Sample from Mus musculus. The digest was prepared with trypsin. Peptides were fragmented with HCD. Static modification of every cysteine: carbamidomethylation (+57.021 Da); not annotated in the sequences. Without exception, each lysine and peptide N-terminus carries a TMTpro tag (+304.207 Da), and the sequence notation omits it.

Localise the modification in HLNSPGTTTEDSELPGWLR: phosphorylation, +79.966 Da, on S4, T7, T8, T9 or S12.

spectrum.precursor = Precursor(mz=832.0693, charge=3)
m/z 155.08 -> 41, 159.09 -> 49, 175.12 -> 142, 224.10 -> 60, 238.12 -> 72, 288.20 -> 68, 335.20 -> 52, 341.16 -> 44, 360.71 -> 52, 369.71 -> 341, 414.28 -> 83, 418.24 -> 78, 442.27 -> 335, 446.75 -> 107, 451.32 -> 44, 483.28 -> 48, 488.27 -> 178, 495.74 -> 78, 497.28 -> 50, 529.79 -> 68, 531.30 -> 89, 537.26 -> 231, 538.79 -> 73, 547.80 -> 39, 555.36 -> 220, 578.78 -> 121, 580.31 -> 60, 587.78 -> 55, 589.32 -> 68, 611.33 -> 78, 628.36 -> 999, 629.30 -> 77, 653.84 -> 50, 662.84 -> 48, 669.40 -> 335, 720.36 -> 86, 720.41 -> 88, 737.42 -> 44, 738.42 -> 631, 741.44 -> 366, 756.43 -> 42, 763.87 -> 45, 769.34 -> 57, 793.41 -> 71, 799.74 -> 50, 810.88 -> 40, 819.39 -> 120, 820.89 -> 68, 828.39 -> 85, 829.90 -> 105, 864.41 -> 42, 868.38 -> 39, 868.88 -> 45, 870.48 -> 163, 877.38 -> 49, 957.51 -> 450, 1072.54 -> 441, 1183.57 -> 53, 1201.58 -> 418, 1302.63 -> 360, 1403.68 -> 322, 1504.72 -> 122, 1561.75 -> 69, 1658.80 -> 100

The position is S4, as in HLNS[Phospho]PGTTTEDSELPGWLR. Take y15++ at 829.90, y13 at 1504.72 and y15 at 1658.80: this evidence fits S4 and not T7. The modification must be on S4, not on T8, to fit y15++ at 829.90, y12 at 1403.68 and y13 at 1504.72. Supporting ion data: y11 at 1302.63, y12 at 1403.68 and y13 at 1504.72. Fit: S4, not T9.

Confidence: confident, 99%
Labelled peaks:
- 155.08: int. PG
- 159.09: imm W
- 175.12: y1
- 288.20: y2
- 335.20: b3++
- 341.16: int. PGW
- 369.71: b4-H3PO4++
- 414.28: a1
- 418.24: b5-H3PO4++
- 442.27: b1
- 446.75: b6-H3PO4++
- 495.74: b6++
- 497.28: b7-H3PO4++
- 531.30: y4
- 537.26: b7-H2O++
- 547.80: b8-H3PO4++
- 555.36: b2
- 587.78: b8-H2O++
- 611.33: y5-NH3
- 628.36: y5
- 662.84: b10-H3PO4++
- 669.40: b3
- 720.36: b11-H3PO4++
- 738.42: b4-H3PO4
- 741.44: y6
- 763.87: b12-H3PO4++
- 769.34: b11++
- 820.89: y15-H2O++
- 828.39: b13-H3PO4++
- 829.90: y15++
- 864.41: y16-H3PO4++
- 868.38: b13-H2O++
- 868.88: b13-H2O++ iso1
- 870.48: y7
- 877.38: b13++
- 957.51: y8
- 1072.54: y9
- 1183.57: y10-H2O
- 1201.58: y10
- 1302.63: y11
- 1403.68: y12
- 1504.72: y13
- 1561.75: y14
- 1658.80: y15